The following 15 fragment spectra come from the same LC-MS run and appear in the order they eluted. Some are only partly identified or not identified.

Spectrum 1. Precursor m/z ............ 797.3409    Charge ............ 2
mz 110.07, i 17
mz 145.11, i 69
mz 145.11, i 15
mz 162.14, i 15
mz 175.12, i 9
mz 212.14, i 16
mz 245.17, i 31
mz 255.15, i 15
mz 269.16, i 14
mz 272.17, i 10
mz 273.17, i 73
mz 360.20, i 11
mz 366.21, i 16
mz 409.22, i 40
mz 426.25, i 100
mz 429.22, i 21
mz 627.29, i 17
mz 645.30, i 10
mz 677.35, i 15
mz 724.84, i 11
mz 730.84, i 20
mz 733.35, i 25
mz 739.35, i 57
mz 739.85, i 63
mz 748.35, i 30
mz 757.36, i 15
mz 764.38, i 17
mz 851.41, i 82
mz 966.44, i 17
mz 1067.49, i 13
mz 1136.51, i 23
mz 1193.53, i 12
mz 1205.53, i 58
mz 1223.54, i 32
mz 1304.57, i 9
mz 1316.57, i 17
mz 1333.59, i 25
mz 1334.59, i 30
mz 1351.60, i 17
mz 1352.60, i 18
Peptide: [+144.1021]-QSS[+79.9663]TDSSGGHPGPR, probability 95%
Formula: C57[13C]3H97N21[15N]O27P | Share of listed intensity explained: 57%
Peak labels: immonium H (110.07) | cleaved tag (145.11) | y1 (175.12) | a1 (245.17) | y2-NH3 (255.15) | y2 (272.17) | b1 (273.17) | b2 (360.20) | y4-NH3 (409.22) | y4 (426.25) | b3-H3PO4 (429.22) | b5-H3PO4 (645.30) | y7 (677.35) | prec-H3PO4++ (748.35) | y8 (764.38) | y9 (851.41) | y10 (966.44) | y11 (1067.49) | y12-H3PO4 (1136.51) | y13-H3PO4 (1223.54)

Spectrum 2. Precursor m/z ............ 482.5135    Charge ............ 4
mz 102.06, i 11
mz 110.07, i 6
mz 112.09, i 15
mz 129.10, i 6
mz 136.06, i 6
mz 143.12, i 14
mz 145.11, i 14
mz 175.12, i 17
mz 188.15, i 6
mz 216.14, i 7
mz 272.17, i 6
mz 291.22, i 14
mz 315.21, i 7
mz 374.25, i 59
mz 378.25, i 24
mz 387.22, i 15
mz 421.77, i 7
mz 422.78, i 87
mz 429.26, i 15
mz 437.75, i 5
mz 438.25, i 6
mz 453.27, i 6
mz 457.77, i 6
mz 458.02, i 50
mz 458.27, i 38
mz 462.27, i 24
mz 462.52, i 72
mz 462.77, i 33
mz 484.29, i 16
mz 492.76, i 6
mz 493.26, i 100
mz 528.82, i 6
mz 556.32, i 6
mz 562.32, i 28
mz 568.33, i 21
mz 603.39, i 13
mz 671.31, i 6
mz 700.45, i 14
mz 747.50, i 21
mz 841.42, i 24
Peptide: [+144.1021]-AVNSTRET[+79.9663]PPK[+144.1021]SK[+144.1021], probability 98%
Formula: C71[13C]9H140N22[15N]3O27P | Share of listed intensity explained: 59% | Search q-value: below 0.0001
Peak labels: immonium E (102.06) | immonium R-NH3 (112.09) | cleaved tag (145.11) | a1 (188.15) | b1 (216.14) | y1 (291.22) | b2 (315.21) | y4++ (374.25) | y2 (378.25) | b6++ (387.22) | y5++ (422.78) | b3 (429.26) | prec-H3PO4++++ (458.02) | prec-H3PO4++++ M+1 (458.27) | b8-H3PO4++ (493.26) | y7-H3PO4++ (528.82) | y4 (747.50)

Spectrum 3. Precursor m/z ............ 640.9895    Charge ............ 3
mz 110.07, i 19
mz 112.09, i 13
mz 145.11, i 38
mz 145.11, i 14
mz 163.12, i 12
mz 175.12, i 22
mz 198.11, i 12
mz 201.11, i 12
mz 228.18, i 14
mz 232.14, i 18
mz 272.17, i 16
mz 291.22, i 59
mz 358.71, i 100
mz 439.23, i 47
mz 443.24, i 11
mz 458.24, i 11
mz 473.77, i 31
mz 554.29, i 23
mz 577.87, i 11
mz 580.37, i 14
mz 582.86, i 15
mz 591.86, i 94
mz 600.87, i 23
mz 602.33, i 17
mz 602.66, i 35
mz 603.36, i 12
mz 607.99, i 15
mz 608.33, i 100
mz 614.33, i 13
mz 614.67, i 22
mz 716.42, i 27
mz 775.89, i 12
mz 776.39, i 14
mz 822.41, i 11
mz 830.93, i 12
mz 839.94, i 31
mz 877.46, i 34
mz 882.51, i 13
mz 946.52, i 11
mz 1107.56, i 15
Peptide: [+144.1021]-GSSNK[+144.1021]DFT[+79.9663]PGRDK[+144.1021], probability 90%
Formula: C70[13C]9H130N22[15N]3O28P | Share of listed intensity explained: 49% | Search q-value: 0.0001
Peak labels: immonium R-NH3 (112.09) | cleaved tag (145.11) | y1 (291.22) | y5++ (358.71) | b6++ (439.23) | y7-H3PO4++ (473.77) | b8-H3PO4++ (554.29) | prec-H3PO4+++ (608.33) | y5 (716.42) | b6 (877.46) | y7-H3PO4 (946.52) | b8-H3PO4 (1107.56)

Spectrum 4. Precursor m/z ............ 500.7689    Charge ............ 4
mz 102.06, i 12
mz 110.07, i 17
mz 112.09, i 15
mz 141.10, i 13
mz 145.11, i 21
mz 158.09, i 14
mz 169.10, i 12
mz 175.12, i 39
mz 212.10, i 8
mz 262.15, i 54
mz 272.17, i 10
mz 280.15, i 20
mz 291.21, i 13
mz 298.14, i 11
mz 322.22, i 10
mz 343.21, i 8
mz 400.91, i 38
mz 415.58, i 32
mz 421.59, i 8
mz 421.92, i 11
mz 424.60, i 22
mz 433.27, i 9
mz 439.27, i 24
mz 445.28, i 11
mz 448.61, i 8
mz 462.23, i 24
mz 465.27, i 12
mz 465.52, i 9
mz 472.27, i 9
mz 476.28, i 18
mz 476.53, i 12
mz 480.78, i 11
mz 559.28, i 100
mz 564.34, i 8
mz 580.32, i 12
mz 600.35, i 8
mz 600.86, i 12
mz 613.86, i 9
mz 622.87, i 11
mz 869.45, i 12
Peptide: [+144.1021]-STSK[+144.1021]S[+79.9663]K[+144.1021]PNVPAESR, probability 35% / [+144.1021]-STS[+79.9663]K[+144.1021]SK[+144.1021]PNVPAESR, probability 30% / [+144.1021]-S[+79.9663]TSK[+144.1021]SK[+144.1021]PNVPAESR, probability 15% / [+144.1021]-ST[+79.9663]SK[+144.1021]SK[+144.1021]PNVPAESR, probability 5%
The fragments leave the site open.
Peak labels (top candidate): immonium E (102.06) | immonium R-NH3 (112.09) | int. PA-CO (141.10) | cleaved tag (145.11) | y1-NH3 (158.09) | int. PA (169.10) | y1 (175.12) | int. PN (212.10) | y2 (262.15) | y5++ (280.15) | int. PAE (298.14) | y4 (462.23) | prec-H3PO4++++ (476.28) | prec-H3PO4++++ M+1 (476.53) | y5 (559.28) | b8-H3PO4++ (622.87) | y8 (869.45)

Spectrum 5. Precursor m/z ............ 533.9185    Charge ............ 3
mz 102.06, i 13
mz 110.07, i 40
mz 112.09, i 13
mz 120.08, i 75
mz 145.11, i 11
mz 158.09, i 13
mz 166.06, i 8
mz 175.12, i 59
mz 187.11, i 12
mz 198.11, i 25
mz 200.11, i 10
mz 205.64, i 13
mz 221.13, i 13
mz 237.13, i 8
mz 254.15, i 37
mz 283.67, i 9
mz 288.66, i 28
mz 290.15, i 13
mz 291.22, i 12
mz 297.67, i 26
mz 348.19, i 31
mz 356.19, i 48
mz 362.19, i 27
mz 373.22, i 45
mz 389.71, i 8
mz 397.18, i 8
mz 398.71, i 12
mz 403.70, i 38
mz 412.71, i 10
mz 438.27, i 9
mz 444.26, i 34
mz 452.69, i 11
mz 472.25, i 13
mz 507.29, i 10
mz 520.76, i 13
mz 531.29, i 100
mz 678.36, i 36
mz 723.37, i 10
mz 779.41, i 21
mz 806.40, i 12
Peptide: [+144.1021]-RHS[+79.9663]SETFSAPTR, probability 95% / [+144.1021]-RHSS[+79.9663]ETFSAPTR, probability 5%
The fragments leave the site open.
Formula: C61[13C]3H103N21[15N]O24P | Share of listed intensity explained: 71% | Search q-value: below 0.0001
Peak labels (top candidate): immonium E (102.06) | immonium H (110.07) | immonium R-NH3 (112.09) | immonium F (120.08) | cleaved tag (145.11) | y1-NH3 (158.09) | y1 (175.12) | y3++ (187.11) | b3-H3PO4++ (254.15) | b4-H3PO4++ (297.67) | y3-NH3 (356.19) | b5-H3PO4++ (362.19) | y3 (373.22) | b6-H3PO4++ (412.71) | b2 (438.27) | y4 (444.26) | b6-H2O++ (452.69) | b3-H3PO4 (507.29) | y5 (531.29) | y6 (678.36) | b5-H3PO4 (723.37) | y7 (779.41)

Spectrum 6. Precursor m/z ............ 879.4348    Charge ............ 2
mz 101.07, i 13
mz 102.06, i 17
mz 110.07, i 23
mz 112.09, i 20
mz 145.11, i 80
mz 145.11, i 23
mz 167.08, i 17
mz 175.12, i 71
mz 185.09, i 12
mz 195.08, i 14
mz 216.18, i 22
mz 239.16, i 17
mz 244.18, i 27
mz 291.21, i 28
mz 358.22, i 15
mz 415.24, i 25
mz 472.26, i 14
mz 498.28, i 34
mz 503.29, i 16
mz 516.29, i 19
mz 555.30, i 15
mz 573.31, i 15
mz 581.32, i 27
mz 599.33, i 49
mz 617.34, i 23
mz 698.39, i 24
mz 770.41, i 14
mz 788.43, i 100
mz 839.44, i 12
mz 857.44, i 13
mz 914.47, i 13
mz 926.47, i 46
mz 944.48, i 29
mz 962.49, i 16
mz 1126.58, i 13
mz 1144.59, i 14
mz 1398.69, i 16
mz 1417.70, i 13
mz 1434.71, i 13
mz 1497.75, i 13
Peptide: [+144.1021]-VNGTTVSS[+79.9663]PSTSLQR, probability 95%
Formula: C66[13C]3H121N21[15N]O29P | Share of listed intensity explained: 65%
Peak labels: immonium Q (101.07) | immonium R-NH3 (112.09) | cleaved tag (145.11) | int. PS-H2O (167.08) | y1 (175.12) | int. PS (185.09) | a1 (216.18) | b1 (244.18) | b2 (358.22) | b3 (415.24) | b4-H2O (498.28) | y4 (503.29) | b4 (516.29) | b5-H2O (599.33) | b5 (617.34) | b6-H2O (698.39) | y7-H2O (770.41) | y7 (788.43) | y8-H3PO4 (857.44) | y9-H3PO4 (944.48) | y11-H3PO4 (1144.59)

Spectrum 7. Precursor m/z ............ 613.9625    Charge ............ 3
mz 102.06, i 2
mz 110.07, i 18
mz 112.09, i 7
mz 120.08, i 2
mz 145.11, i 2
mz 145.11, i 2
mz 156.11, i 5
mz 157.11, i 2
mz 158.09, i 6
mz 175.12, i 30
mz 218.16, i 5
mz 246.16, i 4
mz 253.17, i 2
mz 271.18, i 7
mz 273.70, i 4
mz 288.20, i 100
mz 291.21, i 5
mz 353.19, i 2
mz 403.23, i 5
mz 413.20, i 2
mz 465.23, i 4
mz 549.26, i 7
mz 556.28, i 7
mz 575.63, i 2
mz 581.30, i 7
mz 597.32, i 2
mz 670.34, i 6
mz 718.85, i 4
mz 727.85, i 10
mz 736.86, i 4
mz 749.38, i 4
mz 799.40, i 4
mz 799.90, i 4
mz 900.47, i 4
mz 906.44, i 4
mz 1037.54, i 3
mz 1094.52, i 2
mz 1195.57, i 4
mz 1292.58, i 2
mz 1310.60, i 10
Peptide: [+144.1021]-TSTDRHSLS[+79.9663]LDDIR, probability 95%
Formula: C69[13C]3H123N23[15N]O30P | Share of listed intensity explained: 78% | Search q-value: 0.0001
Peak labels: immonium H (110.07) | immonium R-NH3 (112.09) | cleaved tag (145.11) | y1-H2O (157.11) | y1-NH3 (158.09) | y1 (175.12) | a1 (218.16) | b1 (246.16) | y2-NH3 (271.18) | y2 (288.20) | b5++ (353.19) | y3 (403.23) | b6-NH3++ (413.20) | b7++ (465.23) | b4 (549.26) | b9-H3PO4++ (556.28) | prec-H3PO4+++ (581.30) | y10-H3PO4++ (597.32) | b11-H3PO4++ (670.34) | b12-H3PO4++ (727.85) | y8-H3PO4 (900.47) | y9-H3PO4 (1037.54)

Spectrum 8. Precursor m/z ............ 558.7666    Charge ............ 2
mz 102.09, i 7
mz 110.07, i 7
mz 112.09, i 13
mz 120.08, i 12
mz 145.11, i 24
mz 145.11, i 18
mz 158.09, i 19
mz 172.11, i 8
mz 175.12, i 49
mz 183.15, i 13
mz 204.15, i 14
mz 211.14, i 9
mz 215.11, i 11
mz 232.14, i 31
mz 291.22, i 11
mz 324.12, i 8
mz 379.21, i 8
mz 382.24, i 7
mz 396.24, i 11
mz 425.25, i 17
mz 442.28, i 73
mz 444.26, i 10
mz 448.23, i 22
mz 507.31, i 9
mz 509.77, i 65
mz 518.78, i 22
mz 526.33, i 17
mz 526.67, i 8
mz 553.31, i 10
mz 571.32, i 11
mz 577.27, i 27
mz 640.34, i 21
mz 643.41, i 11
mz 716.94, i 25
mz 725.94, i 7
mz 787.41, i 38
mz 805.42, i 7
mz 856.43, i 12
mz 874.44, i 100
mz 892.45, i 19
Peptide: [+144.1021]-SFS[+79.9663]EPLGR, probability 98%
Formula: C43[13C]3H74N12[15N]O17P | Share of listed intensity explained: 60%
Peak labels: immonium R-NH3 (112.09) | immonium F (120.08) | cleaved tag (145.11) | y1-NH3 (158.09) | y1 (175.12) | int. PL-CO (183.15) | a1 (204.15) | int. PL (211.14) | y2-NH3 (215.11) | b1 (232.14) | b2 (379.21) | y4-NH3 (425.25) | y4 (442.28) | b3-H3PO4 (448.23) | prec-H3PO4++ (509.77) | y5-H2O (553.31) | y5 (571.32) | b4-H3PO4 (577.27) | y6-H3PO4 (640.34) | b6-H3PO4 (787.41)

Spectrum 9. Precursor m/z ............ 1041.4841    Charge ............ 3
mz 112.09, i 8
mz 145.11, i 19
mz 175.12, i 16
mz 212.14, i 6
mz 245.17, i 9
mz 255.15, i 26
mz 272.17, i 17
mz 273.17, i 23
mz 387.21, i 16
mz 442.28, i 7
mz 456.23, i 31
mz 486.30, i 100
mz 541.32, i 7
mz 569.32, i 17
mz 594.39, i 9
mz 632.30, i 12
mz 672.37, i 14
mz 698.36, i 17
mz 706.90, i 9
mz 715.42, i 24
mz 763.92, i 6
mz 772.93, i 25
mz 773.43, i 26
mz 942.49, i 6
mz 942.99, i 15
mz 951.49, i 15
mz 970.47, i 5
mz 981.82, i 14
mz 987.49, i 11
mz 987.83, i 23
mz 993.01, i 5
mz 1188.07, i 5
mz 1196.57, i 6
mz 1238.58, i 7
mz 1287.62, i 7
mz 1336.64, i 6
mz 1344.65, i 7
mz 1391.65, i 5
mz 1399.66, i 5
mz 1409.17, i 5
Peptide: [+144.1021]-QNS[+79.9663]LEYM[+15.9949]DQNDDRLK[+144.1021]SEADTLPR, probability 99%
Formula: C120[13C]6H205N36[15N]2O50PS | Share of listed intensity explained: 74%
Peak labels: immonium R-NH3 (112.09) | cleaved tag (145.11) | y1 (175.12) | a1 (245.17) | y2-NH3 (255.15) | y2 (272.17) | b1 (273.17) | b2 (387.21) | b3-H3PO4 (456.23) | y4 (486.30) | b4-H3PO4 (569.32) | y6 (672.37) | b5-H3PO4 (698.36) | y11-NH3++ (706.90) | y11++ (715.42) | y12-H2O++ (763.92) | y12++ (772.93) | y12++ M+1 (773.43) | y15-H2O++ (942.49) | y15-NH3++ (942.99) | y15++ (951.49)

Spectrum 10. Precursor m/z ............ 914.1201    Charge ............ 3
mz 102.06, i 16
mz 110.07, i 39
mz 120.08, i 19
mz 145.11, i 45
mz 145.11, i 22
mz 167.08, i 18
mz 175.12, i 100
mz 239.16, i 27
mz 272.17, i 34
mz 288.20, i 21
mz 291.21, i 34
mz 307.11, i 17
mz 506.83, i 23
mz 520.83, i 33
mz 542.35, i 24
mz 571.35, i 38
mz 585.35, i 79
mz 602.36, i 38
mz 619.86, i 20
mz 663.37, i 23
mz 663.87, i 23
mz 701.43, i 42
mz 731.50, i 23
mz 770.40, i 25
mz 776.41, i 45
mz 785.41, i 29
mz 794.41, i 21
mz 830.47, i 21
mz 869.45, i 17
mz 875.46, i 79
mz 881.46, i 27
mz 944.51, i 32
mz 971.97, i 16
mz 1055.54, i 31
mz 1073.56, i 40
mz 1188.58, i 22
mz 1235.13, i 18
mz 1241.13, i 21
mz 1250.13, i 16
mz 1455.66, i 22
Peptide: [+144.1021]-LQRPK[+144.1021]EES[+79.9663]SEDENEVSNILR, probability 85% / [+144.1021]-LQRPK[+144.1021]EESS[+79.9663]EDENEVSNILR, probability 15%
The fragments leave the site open.
Formula: C105[13C]6H187N32[15N]2O44P | Share of listed intensity explained: 54% | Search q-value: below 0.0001
Peak labels (top candidate): immonium E (102.06) | cleaved tag (145.11) | y1 (175.12) | y2 (288.20) | b6++ (520.83) | b3 (542.35) | b7++ (585.35) | y5 (602.36) | b8-H3PO4++ (619.86) | b9-H3PO4++ (663.37) | b9-H3PO4++ M+1 (663.87) | y6 (701.43) | b11-H3PO4++ (785.41) | y7 (830.47) | prec-H3PO4+++ (881.46) | y8 (944.51) | y9-H2O (1055.54) | y9 (1073.56) | y10 (1188.58)

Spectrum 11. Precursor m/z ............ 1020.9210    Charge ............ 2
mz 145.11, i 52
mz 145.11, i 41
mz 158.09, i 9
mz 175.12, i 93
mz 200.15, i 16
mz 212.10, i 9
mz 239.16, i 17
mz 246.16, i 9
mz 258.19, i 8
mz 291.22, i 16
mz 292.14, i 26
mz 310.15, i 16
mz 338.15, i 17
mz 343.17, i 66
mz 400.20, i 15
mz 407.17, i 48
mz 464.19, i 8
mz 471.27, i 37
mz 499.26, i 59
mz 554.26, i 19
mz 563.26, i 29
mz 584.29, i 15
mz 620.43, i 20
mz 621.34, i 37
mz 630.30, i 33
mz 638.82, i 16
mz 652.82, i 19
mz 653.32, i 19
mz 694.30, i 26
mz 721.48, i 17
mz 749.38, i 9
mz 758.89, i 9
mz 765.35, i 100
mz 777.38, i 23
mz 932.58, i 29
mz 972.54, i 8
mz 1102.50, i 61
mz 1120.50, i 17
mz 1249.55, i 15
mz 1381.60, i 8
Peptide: [+144.1021]-M[+15.9949]DGVT[+79.9663]AATMRS[+79.9663]EGAAPR, probability 40% / [+144.1021]-M[+15.9949]DGVT[+79.9663]AAT[+79.9663]MRSEGAAPR, probability 25% / [+144.1021]-M[+15.9949]DGVTAAT[+79.9663]MRS[+79.9663]EGAAPR, probability 20%
The fragments leave the site open.
Peak labels (top candidate): cleaved tag (145.11) | y1-NH3 (158.09) | y1 (175.12) | b1 (292.14) | b2-CH4SO (343.17) | b3-CH4SO (400.20) | b2 (407.17) | b3 (464.19) | y5 (471.27) | b4-CH4SO (499.26) | b4 (563.26)

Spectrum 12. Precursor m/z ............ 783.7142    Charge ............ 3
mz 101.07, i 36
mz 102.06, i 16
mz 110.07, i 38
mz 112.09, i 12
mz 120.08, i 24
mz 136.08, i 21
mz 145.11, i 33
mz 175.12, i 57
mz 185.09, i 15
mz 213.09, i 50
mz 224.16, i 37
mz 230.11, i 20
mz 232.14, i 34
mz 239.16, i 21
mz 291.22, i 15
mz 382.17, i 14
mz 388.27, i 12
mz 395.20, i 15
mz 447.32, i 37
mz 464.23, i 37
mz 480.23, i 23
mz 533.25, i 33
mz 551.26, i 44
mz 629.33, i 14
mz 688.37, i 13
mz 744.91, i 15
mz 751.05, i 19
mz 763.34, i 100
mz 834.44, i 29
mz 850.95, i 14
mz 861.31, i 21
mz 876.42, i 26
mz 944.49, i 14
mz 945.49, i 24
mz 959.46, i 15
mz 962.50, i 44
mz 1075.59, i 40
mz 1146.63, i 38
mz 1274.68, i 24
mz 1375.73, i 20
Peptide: [+144.1021]-SYSS[+79.9663]PDITQALQEEEK[+144.1021]R, probability 50% / [+144.1021]-SYS[+79.9663]SPDITQALQEEEK[+144.1021]R, probability 45%
The fragments leave the site open.
Peak labels (top candidate): immonium Q (101.07) | immonium E (102.06) | immonium R-NH3 (112.09) | immonium Y (136.08) | cleaved tag (145.11) | y1 (175.12) | int. PD-CO (185.09) | int. PD (213.09) | y2++ (224.16) | int. TQ (230.11) | b1 (232.14) | b2 (395.20) | y2 (447.32) | b3-H2O (464.23) | b4-H3PO4 (551.26) | y9-NH3++ (629.33) | y10++ (688.37) | y11++ (744.91) | prec-H3PO4+++ (751.05) | b6-H3PO4 (763.34) | y5 (834.44) | y13++ (850.95) | b6 (861.31) | b7-H3PO4 (876.42) | y6-H2O (944.49) | y6-NH3 (945.49) | y6 (962.50) | y7 (1075.59) | y8 (1146.63) | y9 (1274.68) | y10 (1375.73)

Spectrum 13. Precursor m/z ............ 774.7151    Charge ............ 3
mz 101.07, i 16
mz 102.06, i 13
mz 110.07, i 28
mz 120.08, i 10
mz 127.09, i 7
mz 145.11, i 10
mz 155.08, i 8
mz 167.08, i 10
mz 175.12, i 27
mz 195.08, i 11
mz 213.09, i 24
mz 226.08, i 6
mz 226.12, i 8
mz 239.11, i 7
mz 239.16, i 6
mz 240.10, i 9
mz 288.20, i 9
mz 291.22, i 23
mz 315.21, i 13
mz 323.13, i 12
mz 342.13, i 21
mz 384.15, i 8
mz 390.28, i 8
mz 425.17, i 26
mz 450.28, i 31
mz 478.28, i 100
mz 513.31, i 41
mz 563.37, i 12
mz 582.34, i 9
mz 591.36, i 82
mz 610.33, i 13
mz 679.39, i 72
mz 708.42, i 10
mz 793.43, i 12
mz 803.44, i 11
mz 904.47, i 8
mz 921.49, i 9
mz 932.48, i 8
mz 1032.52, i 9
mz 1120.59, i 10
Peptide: [+144.1021]-VAYIPDETAAQQNPS[+79.9663]PQLR, probability 99%
Formula: C95[13C]3H157N27[15N]O35P | Share of listed intensity explained: 71% | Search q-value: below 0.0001
Peak labels: immonium Q (101.07) | immonium E (102.06) | cleaved tag (145.11) | y1 (175.12) | int. PD (213.09) | int. PQ (226.12) | y2 (288.20) | b2 (315.21) | int. PDE (342.13) | a3 (450.28) | b3 (478.28) | y4 (513.31) | a4 (563.37) | y5-H3PO4 (582.34) | b4 (591.36) | y6-H3PO4 (679.39) | y7-H3PO4 (793.43) | b6 (803.44) | y8-H3PO4 (921.49) | b7 (932.48) | y10-H3PO4 (1120.59)

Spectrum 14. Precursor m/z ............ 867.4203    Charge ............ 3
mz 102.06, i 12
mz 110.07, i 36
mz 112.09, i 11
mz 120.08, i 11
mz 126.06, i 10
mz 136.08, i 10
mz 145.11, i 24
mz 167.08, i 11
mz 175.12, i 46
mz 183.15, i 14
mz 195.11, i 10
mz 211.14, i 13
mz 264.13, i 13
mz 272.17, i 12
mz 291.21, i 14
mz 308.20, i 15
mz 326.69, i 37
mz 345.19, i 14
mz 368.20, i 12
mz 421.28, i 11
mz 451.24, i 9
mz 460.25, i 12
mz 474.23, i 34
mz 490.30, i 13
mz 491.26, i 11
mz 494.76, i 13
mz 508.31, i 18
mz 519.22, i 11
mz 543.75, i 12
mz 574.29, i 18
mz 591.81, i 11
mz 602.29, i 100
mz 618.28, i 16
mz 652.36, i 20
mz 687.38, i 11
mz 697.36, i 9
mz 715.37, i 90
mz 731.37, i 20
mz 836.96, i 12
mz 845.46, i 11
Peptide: [+144.1021]-AEEQLPPLLSPPS[+79.9663]PST[+79.9663]PHSRR, probability 70% / [+144.1021]-AEEQLPPLLS[+79.9663]PPSPST[+79.9663]PHSRR, probability 10%
The fragments leave the site open.
Peak labels (top candidate): immonium E (102.06) | immonium H (110.07) | immonium R-NH3 (112.09) | cleaved tag (145.11) | y1 (175.12) | int. LP-CO (183.15) | int. PP (195.11) | int. LP (211.14) | int. LPP (308.20) | y5++ (326.69) | b2 (345.19) | y6-H3PO4++ (368.20) | int. LPPL (421.28) | y8-H3PO4++ (460.25) | b3 (474.23) | int. PPLLS (508.31) | y9-H3PO4++ (543.75) | a4 (574.29) | b4 (602.29) | y5 (652.36) | a5 (687.38) | b5-H2O (697.36) | b5 (715.37)

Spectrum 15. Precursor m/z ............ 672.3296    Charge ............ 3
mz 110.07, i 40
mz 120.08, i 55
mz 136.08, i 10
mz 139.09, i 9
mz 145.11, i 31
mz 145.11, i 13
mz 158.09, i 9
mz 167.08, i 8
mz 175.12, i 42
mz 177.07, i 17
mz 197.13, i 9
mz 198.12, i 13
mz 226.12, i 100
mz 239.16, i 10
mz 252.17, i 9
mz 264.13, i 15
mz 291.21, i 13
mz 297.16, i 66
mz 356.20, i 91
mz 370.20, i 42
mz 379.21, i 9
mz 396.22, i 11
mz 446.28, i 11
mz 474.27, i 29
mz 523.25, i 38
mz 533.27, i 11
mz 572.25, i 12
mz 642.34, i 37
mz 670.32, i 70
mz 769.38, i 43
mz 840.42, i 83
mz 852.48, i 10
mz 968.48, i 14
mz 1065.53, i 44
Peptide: [+144.1021]-FSPPS[+79.9663]PLPQAVFSSSSR, probability 95% / [+144.1021]-FS[+79.9663]PPSPLPQAVFSSSSR, probability 5%
The fragments leave the site open.
Formula: C85[13C]3H136N22[15N]O29P | Share of listed intensity explained: 68% | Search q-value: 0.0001
Peak labels (top candidate): immonium F (120.08) | cleaved tag (145.11) | y1-NH3 (158.09) | y1 (175.12) | int. PQ-CO (198.12) | int. PQ (226.12) | int. PQA (297.16) | b2 (379.21) | int. PQAV (396.22) | y5 (523.25) | y10++ (533.27) | int. PPS[+79.9663]PL (572.25) | b5-H3PO4 (642.34) | y6 (670.32) | y7 (769.38) | y8 (840.42) | b7-H3PO4 (852.48) | y9 (968.48) | y10 (1065.53)

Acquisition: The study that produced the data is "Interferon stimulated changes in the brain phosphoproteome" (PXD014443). Sample: Mus musculus. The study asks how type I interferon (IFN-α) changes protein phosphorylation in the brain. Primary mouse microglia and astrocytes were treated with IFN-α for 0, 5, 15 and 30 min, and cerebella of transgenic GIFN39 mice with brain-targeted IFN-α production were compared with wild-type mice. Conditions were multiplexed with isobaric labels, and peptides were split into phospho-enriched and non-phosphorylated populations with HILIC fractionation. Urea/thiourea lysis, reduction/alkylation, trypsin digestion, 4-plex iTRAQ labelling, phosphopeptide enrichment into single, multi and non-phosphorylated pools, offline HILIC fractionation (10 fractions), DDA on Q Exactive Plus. Sample details: material: primary astrocytes; extract: singly phosphorylated peptides; fraction: 2. Protease used: trypsin.